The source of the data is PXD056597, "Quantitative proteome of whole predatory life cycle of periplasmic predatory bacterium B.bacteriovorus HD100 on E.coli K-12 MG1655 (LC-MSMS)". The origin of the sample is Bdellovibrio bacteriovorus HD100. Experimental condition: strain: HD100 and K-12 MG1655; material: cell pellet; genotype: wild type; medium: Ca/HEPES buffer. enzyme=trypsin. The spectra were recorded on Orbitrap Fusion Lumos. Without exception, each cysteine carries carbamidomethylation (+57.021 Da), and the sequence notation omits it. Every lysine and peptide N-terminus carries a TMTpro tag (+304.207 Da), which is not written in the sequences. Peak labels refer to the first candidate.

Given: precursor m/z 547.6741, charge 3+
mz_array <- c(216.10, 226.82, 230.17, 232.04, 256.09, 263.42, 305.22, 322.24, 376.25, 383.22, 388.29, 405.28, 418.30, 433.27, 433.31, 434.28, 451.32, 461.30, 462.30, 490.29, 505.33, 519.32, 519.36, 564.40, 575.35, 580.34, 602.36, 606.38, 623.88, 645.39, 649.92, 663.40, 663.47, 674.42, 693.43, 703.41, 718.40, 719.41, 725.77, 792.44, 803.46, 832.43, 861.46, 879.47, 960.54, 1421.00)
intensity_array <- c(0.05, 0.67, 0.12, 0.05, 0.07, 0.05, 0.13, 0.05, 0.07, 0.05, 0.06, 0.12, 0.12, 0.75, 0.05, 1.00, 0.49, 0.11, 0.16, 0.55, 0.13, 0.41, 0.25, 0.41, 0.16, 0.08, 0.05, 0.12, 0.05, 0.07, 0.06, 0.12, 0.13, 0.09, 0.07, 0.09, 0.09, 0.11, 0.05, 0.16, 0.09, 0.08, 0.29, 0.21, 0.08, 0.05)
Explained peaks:
| m/z | ion |
|---|---|
| 451.32 | y1 |
| 564.40 | y2 |
| 861.46 | b6-18 |
| 879.47 | b6 |
| 792.44 | b5 |
| 663.47 | y3 |
| 505.33 | b2 |
| 305.22 | intact tag |
| 606.38 | b3 |
| 418.30 | b1 |
| 663.40 | b4 |
| 960.54 | b7-18 |
| 645.39 | b4-18 |
| 433.31 | y1-18 |
Interpretation: LSTGESVVIK
Certainty: 99%
Other candidates: -
Mods: only the fixed ones
Theoretical neutral mass: 1640.0006 Da
Intensity explained: 30%
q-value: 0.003
Neutral mass: 1640.000 Da
Order not fixed by the main ion series: none